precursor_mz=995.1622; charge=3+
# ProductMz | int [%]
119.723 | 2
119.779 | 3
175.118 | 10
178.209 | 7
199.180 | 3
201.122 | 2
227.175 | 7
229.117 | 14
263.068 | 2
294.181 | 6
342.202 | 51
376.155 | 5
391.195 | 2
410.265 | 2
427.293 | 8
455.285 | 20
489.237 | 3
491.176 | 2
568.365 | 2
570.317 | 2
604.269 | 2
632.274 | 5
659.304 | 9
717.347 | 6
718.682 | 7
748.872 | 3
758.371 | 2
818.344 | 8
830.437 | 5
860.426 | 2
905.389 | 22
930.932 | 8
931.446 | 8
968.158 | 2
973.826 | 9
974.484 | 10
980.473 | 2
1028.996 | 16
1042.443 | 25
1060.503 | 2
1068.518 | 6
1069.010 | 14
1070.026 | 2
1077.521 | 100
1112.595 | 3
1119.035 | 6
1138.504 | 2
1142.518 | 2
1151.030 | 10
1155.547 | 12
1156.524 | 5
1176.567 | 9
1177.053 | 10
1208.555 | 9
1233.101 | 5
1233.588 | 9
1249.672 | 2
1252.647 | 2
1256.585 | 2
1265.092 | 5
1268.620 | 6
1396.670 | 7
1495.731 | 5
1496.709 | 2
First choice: LDLLLDM[Oxidation]PPVSYDVQLLHSWNNNDR
Certainty: 99%
Lower-ranked matches: none found
Modified residues: oxidation on M7; Molecular formula: C132H203N35O42S; Monoisotopic mass: 2982.4546 Da; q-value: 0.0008; Measured neutral mass: 2982.465 Da; Residues the ladder does not order: L1-D2, S11-D13, N21-D24
Labelled peaks: 175.118: y1, 199.180: int(LL-CO), 201.122: a2, 227.175: int(LL), 229.117: b2, 263.068: int(DM[Oxidation]), 294.181: int(PPV), 342.202: b3, 376.155: int(LDM[Oxidation]), 427.293: a4, 455.285: b4, 489.237: int(LLDM[Oxidation]), 568.365: b5, 632.274: y5, 659.304: int(PPVSYD), 818.344: y6, 830.437: b7, 905.389: y7, 930.932: y15(2+), 931.446: y15(2+) M+1, 973.826: prec-CH4SO(3+), 980.473: y16(2+), 1028.996: y17(2+), 1042.443: y8, 1068.518: y18-H2O(2+), 1069.010: y18-NH3(2+), 1077.521: y18(2+), 1119.035: y19-CH4SO(2+), 1138.504: y9-NH3, 1142.518: y19-NH3(2+), 1151.030: y19(2+), 1155.547: y9, 1176.567: y20-CH4SO(2+), 1177.053: y20-CH4SO(2+) M+1, 1208.555: y20(2+), 1233.101: y21-CH4SO(2+), 1233.588: y21-CH4SO(2+) M+1, 1256.585: y21-NH3(2+), 1265.092: y21(2+), 1268.620: y10, 1396.670: y11, 1495.731: y12

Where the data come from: Recorded for this sample: run type: standard; material: synthetic tryptic peptide pool. MS/MS on Orbitrap Fusion ETD, fragmentation by HCD. Material: synthetic peptides.